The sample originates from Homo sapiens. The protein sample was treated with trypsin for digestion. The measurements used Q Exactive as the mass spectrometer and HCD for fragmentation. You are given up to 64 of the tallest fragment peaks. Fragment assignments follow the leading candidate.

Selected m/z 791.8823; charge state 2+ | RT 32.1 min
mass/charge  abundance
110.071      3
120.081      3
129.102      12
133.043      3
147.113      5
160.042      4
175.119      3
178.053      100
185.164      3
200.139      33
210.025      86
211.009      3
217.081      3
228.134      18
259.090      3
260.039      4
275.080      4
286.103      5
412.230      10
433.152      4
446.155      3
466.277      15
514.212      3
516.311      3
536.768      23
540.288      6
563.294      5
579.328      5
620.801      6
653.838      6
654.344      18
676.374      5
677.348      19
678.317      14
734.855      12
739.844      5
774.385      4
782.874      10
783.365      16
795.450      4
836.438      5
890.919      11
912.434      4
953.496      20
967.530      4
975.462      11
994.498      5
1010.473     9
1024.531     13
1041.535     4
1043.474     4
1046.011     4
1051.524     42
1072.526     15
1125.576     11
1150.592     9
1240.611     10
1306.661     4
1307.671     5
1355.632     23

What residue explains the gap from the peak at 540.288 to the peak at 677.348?
The separation is 137.060, consistent with histidine (H) at residue mass 137.059.

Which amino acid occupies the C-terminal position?
K = lysine.

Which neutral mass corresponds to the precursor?
Taking the proton mass 1.00728 off the m/z and then multiplying by 2 gives 1581.750 Da.

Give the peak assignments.
- 147.113: y1
- 412.230: y3
- 540.288: y4
- 677.348: y5
- 953.496: y7
- 1024.531: y8
- 1125.576: y9
- 563.294: y9^2+
- 1240.611: y10
- 620.801: y10^2+
- 1355.632: y11
- 678.317: y11^2+
- 734.855: y12^2+
- 228.134: b2
- 1043.474: b9
- 129.102: y1-H2O
- 200.139: a2
- 782.874: prec-H2O^2+
- 783.365: prec-NH3^2+
- 110.071: H immonium

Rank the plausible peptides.
#1 NLDDTAYLHQHQK [very strong]